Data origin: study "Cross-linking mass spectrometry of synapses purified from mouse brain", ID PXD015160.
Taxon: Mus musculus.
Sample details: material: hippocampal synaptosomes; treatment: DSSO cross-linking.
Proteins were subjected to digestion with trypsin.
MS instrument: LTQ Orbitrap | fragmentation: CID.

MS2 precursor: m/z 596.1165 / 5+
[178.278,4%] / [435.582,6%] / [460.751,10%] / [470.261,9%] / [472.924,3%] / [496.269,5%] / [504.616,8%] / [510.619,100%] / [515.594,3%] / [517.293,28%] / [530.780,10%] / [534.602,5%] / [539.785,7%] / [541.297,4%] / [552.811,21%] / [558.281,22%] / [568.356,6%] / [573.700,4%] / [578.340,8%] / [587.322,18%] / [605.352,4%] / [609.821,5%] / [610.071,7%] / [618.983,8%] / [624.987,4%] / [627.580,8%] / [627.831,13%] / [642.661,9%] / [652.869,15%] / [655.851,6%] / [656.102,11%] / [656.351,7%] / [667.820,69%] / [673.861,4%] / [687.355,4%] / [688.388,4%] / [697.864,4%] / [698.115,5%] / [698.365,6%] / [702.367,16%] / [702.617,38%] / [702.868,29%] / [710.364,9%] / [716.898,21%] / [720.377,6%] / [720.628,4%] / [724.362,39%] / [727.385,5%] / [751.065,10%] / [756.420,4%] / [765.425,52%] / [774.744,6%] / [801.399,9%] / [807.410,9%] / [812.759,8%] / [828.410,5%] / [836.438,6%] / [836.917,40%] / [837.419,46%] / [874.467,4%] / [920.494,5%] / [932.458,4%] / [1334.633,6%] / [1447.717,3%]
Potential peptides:
1. VADALANAAGHLDDLPGALSALSDLHAHKL [high]
Chemical formula: C130H210N38O42; Matched intensity: 65%; Precursor neutral mass: 2975.546 Da; Peptide ends: one end was not made by the enzyme
Fragment ions: 435.582 (y12^3) | 460.751 (y8^2) | 470.261 (b5) | 510.619 (y15^3) | 517.293 (y9^2) | 541.297 (b6) | 552.811 (y10^2) | 587.322 (y11-H2O^2) | 605.352 (y5) | 652.869 (y12^2) | 667.820 (b14^2) | 688.388 (y13^2) | 716.898 (y14^2) | 724.362 (b15^2) | 727.385 (y21^3) | 751.065 (y22^3) | 756.420 (y15-H2O^2) | 765.425 (y15^2) | 774.744 (y23^3) | 801.399 (b17^2) | 812.759 (y24^3) | 828.410 (b18-NH3^2) | 836.438 (y25^3) | 836.917 (b18^2) | 837.419 (b18^2 iso1) | 920.494 (y8) | 1334.633 (b14) | 1447.717 (b15)